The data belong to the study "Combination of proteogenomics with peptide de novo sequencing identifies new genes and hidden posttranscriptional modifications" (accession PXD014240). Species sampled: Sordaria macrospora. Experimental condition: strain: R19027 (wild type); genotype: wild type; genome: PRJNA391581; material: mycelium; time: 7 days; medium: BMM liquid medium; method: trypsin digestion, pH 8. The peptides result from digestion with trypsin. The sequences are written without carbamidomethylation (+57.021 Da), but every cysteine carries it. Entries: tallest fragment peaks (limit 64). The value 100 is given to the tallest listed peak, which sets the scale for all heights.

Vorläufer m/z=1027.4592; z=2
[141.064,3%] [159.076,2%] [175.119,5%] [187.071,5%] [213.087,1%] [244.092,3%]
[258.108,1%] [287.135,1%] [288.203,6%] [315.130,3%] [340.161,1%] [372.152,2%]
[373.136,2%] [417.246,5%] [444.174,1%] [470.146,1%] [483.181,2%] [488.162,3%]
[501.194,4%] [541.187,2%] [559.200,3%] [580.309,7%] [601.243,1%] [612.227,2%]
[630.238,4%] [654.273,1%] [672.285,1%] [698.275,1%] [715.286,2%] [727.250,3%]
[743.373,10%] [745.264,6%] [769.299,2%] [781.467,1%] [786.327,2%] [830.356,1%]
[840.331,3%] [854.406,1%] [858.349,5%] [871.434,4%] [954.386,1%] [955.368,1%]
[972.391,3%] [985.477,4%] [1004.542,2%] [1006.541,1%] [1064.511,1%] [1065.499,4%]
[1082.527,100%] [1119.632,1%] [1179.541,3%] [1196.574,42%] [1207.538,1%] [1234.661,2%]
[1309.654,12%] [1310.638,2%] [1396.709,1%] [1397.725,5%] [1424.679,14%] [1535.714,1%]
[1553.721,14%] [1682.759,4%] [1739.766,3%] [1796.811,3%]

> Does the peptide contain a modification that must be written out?
Yes, the peptide carries deamidation on N1.

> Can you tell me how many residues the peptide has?
18 amino acid residues.

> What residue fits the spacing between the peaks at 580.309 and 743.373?
A difference of 163.064 is observed; it matches tyrosine (Y), residue mass 163.063.

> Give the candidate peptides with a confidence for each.
N(+0.98)AAGGEEDLNPNQYYEIR
Probability: 99%
Next best: none found

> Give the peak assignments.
{"y_1": 175.119, "y_2": 288.203, "y_3": 417.246, "y_4": 580.309, "y_5": 743.373, "y_6": 871.434, "y_7": 985.477, "y_8": 1082.527, "y_9": 1196.574, "y_10": 1309.654, "y_11": 1424.679, "y_12": 1553.721, "y_13": 1682.759, "y_15": 1796.811, "b_2": 187.071, "b_3": 258.108, "b_4": 315.130, "b_5": 372.152, "b_6": 501.194, "b_7": 630.238, "b_8": 745.264, "b_9": 858.349, "b_10": 972.391, "y_6-17": 854.406, "y_8-18": 1064.511, "y_8-17": 1065.499, "y_9-17": 1179.541, "y_12-18": 1535.714, "b_6-18": 483.181, "b_7-18": 612.227, "b_8-18": 727.250, "b_9-18": 840.331, "b_10-18": 954.386, "b_10-17": 955.368, "a_2": 159.076, "a_4": 287.135, "a_9": 830.356, "int. GGE": 244.092, "int. PNQ": 340.161, "int. GGEE": 373.136}